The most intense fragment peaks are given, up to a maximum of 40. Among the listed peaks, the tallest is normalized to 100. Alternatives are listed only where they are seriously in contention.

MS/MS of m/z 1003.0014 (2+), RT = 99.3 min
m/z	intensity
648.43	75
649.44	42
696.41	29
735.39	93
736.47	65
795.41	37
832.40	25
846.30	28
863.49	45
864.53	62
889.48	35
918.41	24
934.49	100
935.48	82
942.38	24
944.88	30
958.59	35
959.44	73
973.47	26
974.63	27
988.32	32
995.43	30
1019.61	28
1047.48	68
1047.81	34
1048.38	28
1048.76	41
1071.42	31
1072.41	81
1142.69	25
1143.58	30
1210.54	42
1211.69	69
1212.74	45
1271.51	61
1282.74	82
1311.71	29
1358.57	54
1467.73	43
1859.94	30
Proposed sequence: VEYFGGAAYLAQSPQLYK (prob. 0.90)
Theoretical neutral mass: 2003.9993 Da | Share of listed intensity explained: 35% | Bond coverage: 6 of 17 | Organism: Prymnesium parvum | Precursor neutral mass: 2003.988 Da | Order not shown by the fragments: V1-A8, P14-K18
Assignments: [(648.43, "y5"), (649.44, "y5+i"), (696.41, "a7 or y13-H2O^2"), (735.39, "y6"), (795.41, "b8"), (846.30, "y7-NH3"), (863.49, "y7"), (934.49, "y8"), (958.59, "b9"), (1047.48, "y9"), (1071.42, "b10"), (1142.69, "b11"), (1210.54, "y10")]

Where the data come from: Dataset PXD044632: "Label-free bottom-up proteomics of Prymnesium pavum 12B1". Sample source (organism): Prymnesium parvum. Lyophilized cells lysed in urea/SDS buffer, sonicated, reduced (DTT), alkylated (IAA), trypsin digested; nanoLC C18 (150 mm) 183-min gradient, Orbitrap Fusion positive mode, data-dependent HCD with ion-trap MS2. Sample conditions: strain: 12B1; material: lyophilized cell pellet; extract: tryptic peptides (urea/SDS lysate). Digestion: trypsin. Mass spectrometer Orbitrap Fusion, fragmentation CID. MS2 resolution: low (0.5 m/z tolerance).